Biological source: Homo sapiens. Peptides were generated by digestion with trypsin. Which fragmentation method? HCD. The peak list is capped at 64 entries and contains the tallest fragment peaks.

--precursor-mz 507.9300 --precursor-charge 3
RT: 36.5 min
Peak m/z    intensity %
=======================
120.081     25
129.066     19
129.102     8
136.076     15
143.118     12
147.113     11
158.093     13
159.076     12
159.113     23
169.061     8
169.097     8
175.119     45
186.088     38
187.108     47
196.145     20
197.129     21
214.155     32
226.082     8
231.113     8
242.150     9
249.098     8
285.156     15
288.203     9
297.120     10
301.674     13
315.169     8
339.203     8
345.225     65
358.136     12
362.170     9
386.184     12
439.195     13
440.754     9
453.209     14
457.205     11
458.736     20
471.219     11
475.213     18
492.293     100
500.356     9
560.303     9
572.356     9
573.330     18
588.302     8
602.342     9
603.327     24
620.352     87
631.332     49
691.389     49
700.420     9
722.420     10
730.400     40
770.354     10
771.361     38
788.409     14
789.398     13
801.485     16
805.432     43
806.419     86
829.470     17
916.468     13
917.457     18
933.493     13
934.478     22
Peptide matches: {"VSSSGGLQN[Deamidated]AQFGIR": "about even", "VSSSGGLQ[Deamidated]NAQFGIR": "less likely", "VSSSGGLQNAQFGIR with an M+1 precursor": "less likely"}
From protein: N-acetylglucosamine-1-phosphodiester alpha-N-acetylglucosaminidase (NAGPA, Q9UK23) | Residues: 159-173 | Precursor neutral mass: 1520.768 Da
Peaks accounted for, assuming the first: 120.081 Imm-F | 158.093 y1-NH3 | 159.113 a2 | 169.097 b2-H2O | 175.119 y1 | 187.108 b2 | 214.155 internal LQ-CO | 242.150 internal LQ | 288.203 y2 | 315.169 internal SGGL | 345.225 y3 | 457.205 b6-H2O | 475.213 b6 | 492.293 y4 | 560.303 a7 | 588.302 b7 | 603.327 y5-NH3 | 620.352 y5 | 691.389 y6 | 806.419 y7 | 917.457 y8-NH3 | 934.478 y8